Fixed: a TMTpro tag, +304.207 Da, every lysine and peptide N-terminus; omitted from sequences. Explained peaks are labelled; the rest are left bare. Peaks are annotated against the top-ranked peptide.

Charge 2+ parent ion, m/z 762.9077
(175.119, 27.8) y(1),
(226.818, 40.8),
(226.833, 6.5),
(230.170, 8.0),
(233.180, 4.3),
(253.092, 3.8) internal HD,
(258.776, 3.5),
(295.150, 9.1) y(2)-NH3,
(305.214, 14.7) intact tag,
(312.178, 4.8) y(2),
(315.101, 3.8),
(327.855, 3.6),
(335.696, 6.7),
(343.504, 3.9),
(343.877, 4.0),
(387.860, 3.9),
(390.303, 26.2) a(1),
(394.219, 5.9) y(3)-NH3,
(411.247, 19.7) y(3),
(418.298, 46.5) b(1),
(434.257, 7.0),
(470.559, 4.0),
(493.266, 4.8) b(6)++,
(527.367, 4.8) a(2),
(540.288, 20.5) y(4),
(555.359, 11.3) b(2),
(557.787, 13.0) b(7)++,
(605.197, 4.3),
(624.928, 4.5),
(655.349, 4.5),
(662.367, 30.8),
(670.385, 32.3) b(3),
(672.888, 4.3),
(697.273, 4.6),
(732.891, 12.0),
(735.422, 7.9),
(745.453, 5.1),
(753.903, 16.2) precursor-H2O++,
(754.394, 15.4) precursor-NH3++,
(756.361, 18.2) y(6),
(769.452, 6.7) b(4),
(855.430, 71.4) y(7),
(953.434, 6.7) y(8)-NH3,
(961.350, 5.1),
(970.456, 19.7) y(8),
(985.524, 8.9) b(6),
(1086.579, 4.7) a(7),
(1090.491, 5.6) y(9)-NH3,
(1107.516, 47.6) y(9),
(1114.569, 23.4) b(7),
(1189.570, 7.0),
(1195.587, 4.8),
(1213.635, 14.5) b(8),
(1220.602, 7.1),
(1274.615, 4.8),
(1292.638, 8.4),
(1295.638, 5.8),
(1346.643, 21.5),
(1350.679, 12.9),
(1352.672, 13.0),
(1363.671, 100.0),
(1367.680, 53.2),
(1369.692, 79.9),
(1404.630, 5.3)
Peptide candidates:
  LHDVSEEVHR | confident, 99%
Modifications: only the fixed ones | Intensity explained: 50% | Bond coverage: 8 of 9 | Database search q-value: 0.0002 | Stretches of unproven order: S5-E6

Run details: The proteins had been digested by trypsin. The peptides were measured on Orbitrap Fusion Lumos.